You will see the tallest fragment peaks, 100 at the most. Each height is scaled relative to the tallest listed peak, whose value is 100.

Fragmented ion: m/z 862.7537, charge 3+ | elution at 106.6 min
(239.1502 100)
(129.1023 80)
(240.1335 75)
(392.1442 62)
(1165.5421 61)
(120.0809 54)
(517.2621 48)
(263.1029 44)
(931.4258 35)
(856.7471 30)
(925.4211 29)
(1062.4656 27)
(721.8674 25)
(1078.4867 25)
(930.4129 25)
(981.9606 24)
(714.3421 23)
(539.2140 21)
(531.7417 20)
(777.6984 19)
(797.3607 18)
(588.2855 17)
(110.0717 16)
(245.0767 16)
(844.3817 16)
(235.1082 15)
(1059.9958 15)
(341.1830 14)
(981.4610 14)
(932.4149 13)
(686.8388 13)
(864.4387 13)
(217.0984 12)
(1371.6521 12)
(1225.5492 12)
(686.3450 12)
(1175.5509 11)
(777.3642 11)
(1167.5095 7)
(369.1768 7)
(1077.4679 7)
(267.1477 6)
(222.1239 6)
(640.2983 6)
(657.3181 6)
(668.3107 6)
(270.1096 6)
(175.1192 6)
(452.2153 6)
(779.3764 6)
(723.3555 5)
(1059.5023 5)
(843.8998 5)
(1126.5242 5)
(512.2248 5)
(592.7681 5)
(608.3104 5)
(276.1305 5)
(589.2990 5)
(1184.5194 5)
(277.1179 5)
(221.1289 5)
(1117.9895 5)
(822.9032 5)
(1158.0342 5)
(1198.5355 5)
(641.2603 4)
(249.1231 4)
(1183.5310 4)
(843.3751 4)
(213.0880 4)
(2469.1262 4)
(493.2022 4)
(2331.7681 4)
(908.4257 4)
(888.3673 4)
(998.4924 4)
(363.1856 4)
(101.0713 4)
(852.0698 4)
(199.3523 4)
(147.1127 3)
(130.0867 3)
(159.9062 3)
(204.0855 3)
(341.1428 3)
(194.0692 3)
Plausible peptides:
* QKPDGVFQEDAPVIHQEMTGGFR [confident, 99%]
Modifications: none | Elemental formula: C113H172N32O36S | Theoretical neutral mass: 2585.2333 Da | Mass error: +2.3 ppm | Explained intensity: 51% | Cleavages seen: 13 of 22 | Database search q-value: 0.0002 | Neutral mass: 2585.239 Da | Stretches of unproven order: Q1-K2, P3-D4, G5-V6, F7-Q8, P12-V13, M18-F22
Interpreted peaks:
  101.0713 a1
  110.0717 imm(H)
  120.0809 b2-H2O^2
  175.1192 y1
  213.0880 PD internal
  239.1502 b2-H2O
  240.1335 b2-NH3
  245.0767 ED internal
  270.1096 PDG internal
  341.1830 KPD internal
  369.1768 PDGV internal
  452.2153 b4-NH3
  531.7417 y9^2
  588.2855 y10^2
  608.3104 b6-NH3
  668.3107 y6
  686.3450 y12^2
  721.8674 y13^2
  777.3642 y21^3
  777.6984 y21^3 isotope
  779.3764 y14^2
  797.3607 y7
  822.9032 b15-NH3^2
  843.8998 y15^2
  856.7471 parent-H2O^3
  925.4211 y8
  981.4610 y17^2
  981.9606 y17^2 isotope
  1059.5023 y19^2
  1062.4656 y9
  1126.5242 b10-H2O
  1165.5421 y21^2
  1175.5509 y10
  1198.5355 b11-NH3

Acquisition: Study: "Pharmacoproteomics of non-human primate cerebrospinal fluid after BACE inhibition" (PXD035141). Sample species: Macaca mulatta. Conditions of this sample: material: cerebrospinal fluid. The proteins were cleaved with trypsin. Which instrument and fragmentation? Q Exactive and HCD.